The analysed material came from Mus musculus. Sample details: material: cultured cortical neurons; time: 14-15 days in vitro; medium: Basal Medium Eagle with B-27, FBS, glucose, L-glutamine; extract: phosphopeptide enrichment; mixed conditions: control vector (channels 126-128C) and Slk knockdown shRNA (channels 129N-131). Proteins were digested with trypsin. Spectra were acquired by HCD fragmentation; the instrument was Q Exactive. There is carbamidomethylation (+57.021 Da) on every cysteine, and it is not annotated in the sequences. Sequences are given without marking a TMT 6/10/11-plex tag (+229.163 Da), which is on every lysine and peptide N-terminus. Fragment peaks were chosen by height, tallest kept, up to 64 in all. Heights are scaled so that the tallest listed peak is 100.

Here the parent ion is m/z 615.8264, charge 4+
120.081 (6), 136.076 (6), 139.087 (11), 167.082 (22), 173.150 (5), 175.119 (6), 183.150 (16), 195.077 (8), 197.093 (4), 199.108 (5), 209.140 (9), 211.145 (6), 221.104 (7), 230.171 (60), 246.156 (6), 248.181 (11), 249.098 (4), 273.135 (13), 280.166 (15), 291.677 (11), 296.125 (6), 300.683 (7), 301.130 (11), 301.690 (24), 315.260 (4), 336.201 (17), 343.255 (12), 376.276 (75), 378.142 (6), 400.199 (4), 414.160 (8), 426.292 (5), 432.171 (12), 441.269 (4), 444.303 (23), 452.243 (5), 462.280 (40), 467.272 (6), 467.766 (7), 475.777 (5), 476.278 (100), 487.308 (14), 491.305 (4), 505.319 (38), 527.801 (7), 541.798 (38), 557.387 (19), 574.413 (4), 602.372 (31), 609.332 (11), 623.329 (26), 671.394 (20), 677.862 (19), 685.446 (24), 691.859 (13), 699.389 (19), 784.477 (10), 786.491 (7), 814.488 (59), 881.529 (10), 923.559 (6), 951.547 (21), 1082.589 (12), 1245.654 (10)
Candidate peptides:
  LTIQEHMYHVPLS(ph)PEK, secure, 99%
Modified residues: phosphorylation on S13; Precursor mass error: +3.1 ppm; Share of listed intensity explained: 74%; Cleavages seen: 12 of 15; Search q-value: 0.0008; Residues the ladder does not order: V10-S13
Peak identities:
ion	m/z
imm(Y)	136.076
int PL-CO	183.150
int PL	211.145
tag ion	230.171
int YH-CO	273.135
int YH	301.130
y3++	301.690
a1	315.260
y4-H3PO4++	336.201
b1	343.255
y1	376.276
int PLS(ph)	378.142
int YHV	400.199
b2-H2O	426.292
int HMY	432.171
y6-H3PO4++	441.269
b2	444.303
b6-H2O++	467.272
b6-NH3++	467.766
b6++	476.278
y2-H2O	487.308
y2	505.319
b7++	541.798
b3	557.387
y3	602.372
b8++	623.329
y4-H3PO4	671.394
b4	685.446
b9++	691.859
y5-H3PO4	784.477
a5	786.491
b5	814.488
y6-H3PO4	881.529
a6	923.559
b6	951.547
b7	1082.589
b8	1245.654